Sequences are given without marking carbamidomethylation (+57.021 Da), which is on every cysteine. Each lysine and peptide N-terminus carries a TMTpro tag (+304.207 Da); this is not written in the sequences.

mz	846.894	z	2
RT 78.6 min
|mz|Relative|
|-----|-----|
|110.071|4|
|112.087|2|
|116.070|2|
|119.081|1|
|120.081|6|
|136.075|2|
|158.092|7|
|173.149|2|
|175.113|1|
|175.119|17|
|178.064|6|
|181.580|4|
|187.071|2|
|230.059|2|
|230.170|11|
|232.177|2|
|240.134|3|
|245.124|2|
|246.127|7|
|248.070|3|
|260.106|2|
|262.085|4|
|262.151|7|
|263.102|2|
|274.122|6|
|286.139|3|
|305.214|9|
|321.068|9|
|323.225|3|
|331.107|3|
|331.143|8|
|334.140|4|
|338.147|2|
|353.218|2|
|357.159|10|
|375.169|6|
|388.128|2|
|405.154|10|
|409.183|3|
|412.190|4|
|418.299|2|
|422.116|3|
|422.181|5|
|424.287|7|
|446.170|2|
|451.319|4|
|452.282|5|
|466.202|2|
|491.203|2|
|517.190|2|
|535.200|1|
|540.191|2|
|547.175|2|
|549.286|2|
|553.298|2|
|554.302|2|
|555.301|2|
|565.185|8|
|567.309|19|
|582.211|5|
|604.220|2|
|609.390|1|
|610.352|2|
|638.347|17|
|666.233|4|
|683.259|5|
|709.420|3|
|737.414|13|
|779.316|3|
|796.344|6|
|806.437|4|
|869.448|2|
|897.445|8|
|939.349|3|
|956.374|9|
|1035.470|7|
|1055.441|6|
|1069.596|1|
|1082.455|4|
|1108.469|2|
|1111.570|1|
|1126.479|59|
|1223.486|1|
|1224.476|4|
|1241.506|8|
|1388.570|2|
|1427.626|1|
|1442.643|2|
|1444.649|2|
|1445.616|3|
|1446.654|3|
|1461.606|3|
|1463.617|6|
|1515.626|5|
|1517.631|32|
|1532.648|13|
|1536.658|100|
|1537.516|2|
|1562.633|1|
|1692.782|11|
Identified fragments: 175.119: y1 | 262.151: y2 | 422.181: y3 | 582.211: y4 | 683.259: y5 | 796.344: y6 | 956.374: y7 | 1055.441: y8 | 1126.479: y9 | 1241.506: y10 | 452.282: b1 | 567.309: b2 | 638.347: b3 | 737.414: b4 | 897.445: b5 | 1111.570: b7 | 158.092: y1-NH3 | 245.124: y2-NH3 | 405.154: y3-NH3 | 565.185: y4-NH3 | 666.233: y5-NH3 | 779.316: y6-NH3 | 939.349: y7-NH3 | 1108.469: y9-H2O | 1223.486: y10-H2O | 1224.476: y10-NH3 | 424.287: a1 | 610.352: a3 | 709.420: a4 | 869.448: a5 | 1692.782: parent | 187.071: internal DA | 230.059: internal CS-H2O | 246.127: internal CL-CO | 248.070: internal CS | 260.106: internal VC | 262.085: internal TC | 274.122: internal CL | 286.139: internal DAV | 321.068: internal CC | 331.143: internal AVC | 357.159: internal CLT-H2O | 375.169: internal CLT | 422.116: internal TCC | 446.170: internal DAVC | 535.200: internal CLTC | 112.087: immonium R-NH3 | 120.081: immonium F | 305.214: whole tag
Best candidate: FDAVCLTCCSR (prob. 99%)
Mods: only the fixed ones | Elemental formula: C63[13C]7H114N18[15N]2O22S3 | Theoretical neutral mass: 1691.7754 Da | Intensity explained: 55% | Cleavages seen: 10 of 10 | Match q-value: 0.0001 | Protein match: SUMO-activating enzyme subunit 1 (Sae1, Q9R1T2) | Location: 130-140 | Neutral mass: 1691.773 Da | Stretches of unproven order: none

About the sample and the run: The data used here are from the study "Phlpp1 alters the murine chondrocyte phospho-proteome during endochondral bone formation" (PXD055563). Biological source: Mus musculus. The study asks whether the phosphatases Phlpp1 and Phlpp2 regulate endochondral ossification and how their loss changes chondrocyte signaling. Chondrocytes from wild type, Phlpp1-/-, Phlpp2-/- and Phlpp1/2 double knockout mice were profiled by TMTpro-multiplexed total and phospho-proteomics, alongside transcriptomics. Experimental condition: material: chondrocytes; extract: total protein (unenriched); fraction: 08. Protein cleavage by trypsin. Which instrument? Orbitrap Fusion Lumos.